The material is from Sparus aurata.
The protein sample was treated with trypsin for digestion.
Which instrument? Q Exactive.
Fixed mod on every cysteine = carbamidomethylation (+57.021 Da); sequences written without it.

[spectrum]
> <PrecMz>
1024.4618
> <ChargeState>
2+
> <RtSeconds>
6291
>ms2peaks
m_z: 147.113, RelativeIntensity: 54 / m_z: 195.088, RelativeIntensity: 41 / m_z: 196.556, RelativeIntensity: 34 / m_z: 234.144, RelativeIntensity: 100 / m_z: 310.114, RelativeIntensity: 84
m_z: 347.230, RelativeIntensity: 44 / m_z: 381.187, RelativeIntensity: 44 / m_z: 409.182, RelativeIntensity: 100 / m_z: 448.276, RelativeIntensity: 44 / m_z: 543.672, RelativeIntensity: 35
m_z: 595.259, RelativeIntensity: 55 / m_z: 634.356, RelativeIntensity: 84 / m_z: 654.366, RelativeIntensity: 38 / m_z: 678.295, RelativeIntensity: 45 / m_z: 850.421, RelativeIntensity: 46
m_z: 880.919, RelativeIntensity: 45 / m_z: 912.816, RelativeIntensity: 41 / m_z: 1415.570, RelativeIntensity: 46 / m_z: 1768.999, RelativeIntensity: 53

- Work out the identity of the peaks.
  y1 = 147.113; y2 = 234.144; y3 = 347.230; y4 = 448.276; y5 = 634.356; y7 = 850.421; b2 = 195.088; b3 = 310.114; b4 = 409.182; b5 = 595.259; a4 = 381.187

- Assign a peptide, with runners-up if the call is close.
  - HGDVWQTVCDTDWTLSK | high, 99%

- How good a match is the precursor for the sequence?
  The computed m/z is 1024.4625; the error is therefore -0.7 ppm.

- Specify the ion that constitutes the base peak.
  Identity of m/z 234.144: y2 - the last 2 residues (SK), charge 1+.

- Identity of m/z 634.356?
  m/z 634.356 is identified as y5, representing the last 5 residues (WTLSK), charge 1+.

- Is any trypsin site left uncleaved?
  No site was missed.